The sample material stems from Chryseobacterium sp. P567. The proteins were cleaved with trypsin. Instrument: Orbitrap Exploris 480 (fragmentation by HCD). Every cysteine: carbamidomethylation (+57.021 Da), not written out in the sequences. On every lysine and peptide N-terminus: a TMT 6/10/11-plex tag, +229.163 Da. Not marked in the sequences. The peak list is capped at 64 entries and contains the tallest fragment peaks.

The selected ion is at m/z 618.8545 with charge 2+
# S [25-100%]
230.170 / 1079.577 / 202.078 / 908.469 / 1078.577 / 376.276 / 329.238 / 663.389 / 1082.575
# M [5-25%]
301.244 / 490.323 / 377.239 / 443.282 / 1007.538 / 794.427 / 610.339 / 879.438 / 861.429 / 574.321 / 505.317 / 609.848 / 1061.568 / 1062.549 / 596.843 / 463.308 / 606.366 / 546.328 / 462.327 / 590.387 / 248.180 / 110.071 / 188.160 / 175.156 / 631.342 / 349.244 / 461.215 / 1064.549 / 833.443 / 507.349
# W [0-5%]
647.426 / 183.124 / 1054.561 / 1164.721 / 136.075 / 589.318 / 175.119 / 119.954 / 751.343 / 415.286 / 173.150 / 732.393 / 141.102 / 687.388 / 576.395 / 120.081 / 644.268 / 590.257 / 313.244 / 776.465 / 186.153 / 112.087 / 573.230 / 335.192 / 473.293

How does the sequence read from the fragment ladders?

The precursor ion at m/z 618.8545 carries charge 2+, so its neutral mass is 1235.694 Da.

y series (read from the C-terminus; start 19.018, water plus a proton):
y1 376.276: +357.258 = K(+229.16)
y2 505.317: +129.041 = E
y3 606.366: +101.049 = T
y4 663.389: +57.023 = G
y5 794.427: +131.038 = M
y6 908.469: +114.042 = N
Delta (MH+ - last y): 328.23 = V with the terminal +229.16

b series, read from the N-terminus, starting from a proton (1.007):
b1 329.238: +328.231 = V with the terminal +229.16
b2 443.282: +114.044 = N
b3 574.321: +131.039 = M
b4 631.342: +57.021 = G
b5 732.393: +101.051 = T
b6 861.429: +129.036 = E
Subtract the last b ion from the whole peptide (MH+, less water): 357.26 = K(+229.16)

The peptide comes out as VNMGTEK, calculated mass 1235.695 Da.

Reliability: high
Ions assigned: tag ion (230.170), y6 (908.469), y1 (376.276), b1 (329.238), y4 (663.389), a1 (301.244), b2 (443.282), y5 (794.427), precursor-NH3(2+) (610.339), b6 (861.429), b3 (574.321), y2 (505.317), precursor-H2O(2+) (609.848), y3 (606.366), a3 (546.328), b4 (631.342), a6 (833.443), a2 (415.286), b5 (732.393)